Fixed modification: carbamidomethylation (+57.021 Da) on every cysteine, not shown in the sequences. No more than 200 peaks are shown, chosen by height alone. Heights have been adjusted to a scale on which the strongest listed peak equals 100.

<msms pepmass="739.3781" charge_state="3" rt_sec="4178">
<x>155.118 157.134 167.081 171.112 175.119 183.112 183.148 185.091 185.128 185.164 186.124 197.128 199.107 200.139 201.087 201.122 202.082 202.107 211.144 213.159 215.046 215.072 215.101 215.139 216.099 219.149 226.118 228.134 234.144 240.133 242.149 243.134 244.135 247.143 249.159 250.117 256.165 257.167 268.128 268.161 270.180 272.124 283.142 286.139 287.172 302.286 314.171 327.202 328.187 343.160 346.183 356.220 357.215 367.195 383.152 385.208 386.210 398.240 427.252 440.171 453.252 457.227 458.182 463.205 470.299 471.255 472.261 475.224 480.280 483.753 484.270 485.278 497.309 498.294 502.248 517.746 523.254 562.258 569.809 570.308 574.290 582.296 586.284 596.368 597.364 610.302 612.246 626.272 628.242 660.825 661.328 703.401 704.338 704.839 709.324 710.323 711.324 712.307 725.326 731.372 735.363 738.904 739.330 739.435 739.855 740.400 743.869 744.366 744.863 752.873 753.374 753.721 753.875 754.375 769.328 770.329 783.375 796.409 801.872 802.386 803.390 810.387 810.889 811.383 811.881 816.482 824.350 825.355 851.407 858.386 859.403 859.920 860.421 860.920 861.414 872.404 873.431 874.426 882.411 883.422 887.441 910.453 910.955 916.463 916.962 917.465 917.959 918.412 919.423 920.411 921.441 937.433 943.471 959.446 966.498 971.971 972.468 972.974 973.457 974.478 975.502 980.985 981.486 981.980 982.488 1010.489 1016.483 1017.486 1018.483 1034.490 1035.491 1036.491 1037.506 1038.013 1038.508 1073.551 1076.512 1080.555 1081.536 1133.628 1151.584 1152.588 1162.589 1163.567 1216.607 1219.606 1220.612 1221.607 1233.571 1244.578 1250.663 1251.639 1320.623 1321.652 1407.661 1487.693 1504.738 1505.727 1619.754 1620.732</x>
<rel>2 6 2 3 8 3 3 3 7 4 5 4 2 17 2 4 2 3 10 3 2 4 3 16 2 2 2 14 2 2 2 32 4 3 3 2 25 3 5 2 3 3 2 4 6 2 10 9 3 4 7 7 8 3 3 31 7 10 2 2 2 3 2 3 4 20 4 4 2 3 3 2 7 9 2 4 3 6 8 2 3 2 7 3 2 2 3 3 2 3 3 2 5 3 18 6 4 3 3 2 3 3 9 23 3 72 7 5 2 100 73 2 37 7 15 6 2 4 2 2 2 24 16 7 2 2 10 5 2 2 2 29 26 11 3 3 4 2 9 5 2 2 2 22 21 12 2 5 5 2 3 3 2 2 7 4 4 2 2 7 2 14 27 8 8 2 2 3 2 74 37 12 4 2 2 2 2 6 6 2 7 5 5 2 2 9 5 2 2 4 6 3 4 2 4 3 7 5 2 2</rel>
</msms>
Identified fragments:
ion	m/z
internal AL-28	157.134
internal PS-18	167.081
y1	175.119
internal PI-28	183.148
internal PS	185.091
internal AL	185.128
internal IV-28	185.164
internal GK	186.124
internal PI	211.144
internal IV	213.159
internal VD	215.101
internal LE-28	215.139
internal LE	243.134
internal LE M+1	244.135
b3	256.165
b3 M+1	257.167
internal PST-18	268.128
internal PST	286.139
internal TGK	287.172
internal ALE	314.171
internal IVD	328.187
internal PSTG	343.160
y4	346.183
internal LEI	356.220
a4	357.215
b4-18	367.195
b4	385.208
b4 M+1	386.210
internal ALEI	427.252
internal EIVD	457.227
a5	470.299
internal PSTGK	471.255
internal PSTGK M+1	472.261
y5	475.224
b5-18	480.280
b5	498.294
y10^2	517.746
y6	562.258
b6	597.364
y12^2	610.302
y13^2	660.825
y13^2 M+1	661.328
y7	709.324
y7 M+1	710.323
y7 M+2	711.324
y15-18^2	743.869
y15-18^2 M+1	744.366
y15-18^2 M+2	744.863
y15^2	752.873
y15^2 M+1	753.374
y15^2 M+2	753.875
y15^2 M+3	754.375
y16-17^2	801.872
y16^2	810.387
y16^2 M+1	810.889
y16^2 M+2	811.383
y16^2 M+3	811.881
y8	824.350
y8 M+1	825.355
y17-17^2	851.407
y17^2	859.920
y17^2 M+1	860.421
y17^2 M+2	860.920
y18^2	916.463
y18^2 M+1	916.962
y18^2 M+2	917.465
y18^2 M+3	917.959
y9-17	920.411
y9	937.433
y19-18^2	971.971
y19-18^2 M+1	972.468
y19-18^2 M+2	972.974
y19^2	980.985
y19^2 M+1	981.486
y19^2 M+2	981.980
y19^2 M+3	982.488
y10-18	1016.483
y10	1034.490
y10 M+1	1035.491
y10 M+2	1036.491
y11	1162.589
y12	1219.606
y12 M+1	1220.612
y12 M+2	1221.607
y15	1504.738
y16	1619.754
Candidate sequences:
1. AALEIVDPSTGKPIDFSEGGGR (confidence 99%)
Modified residues: none; Chemical formula: C96H154N26O34; Monoisotopic mass: 2215.1121 Da; Precursor error: +0.2 ppm; Bond coverage: 16 of 21; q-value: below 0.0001; Protein: MIF4G domain-containing protein (Esi_0383_0024, D7FZS3); Location: 410-431

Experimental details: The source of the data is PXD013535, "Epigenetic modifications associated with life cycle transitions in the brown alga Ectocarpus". The sample material stems from Ectocarpus siliculosus. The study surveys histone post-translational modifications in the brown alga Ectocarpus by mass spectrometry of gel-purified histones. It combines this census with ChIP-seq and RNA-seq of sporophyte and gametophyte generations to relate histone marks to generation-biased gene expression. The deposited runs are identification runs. Recorded for this sample: strain: Ec32; material: histones from isolated nuclei; extract: acid-extracted histones, SDS-PAGE gel band, protease digest. Protein digestion was performed with trypsin. The fragmentation method was HCD, and the measurements were made on Q Exactive HF-X.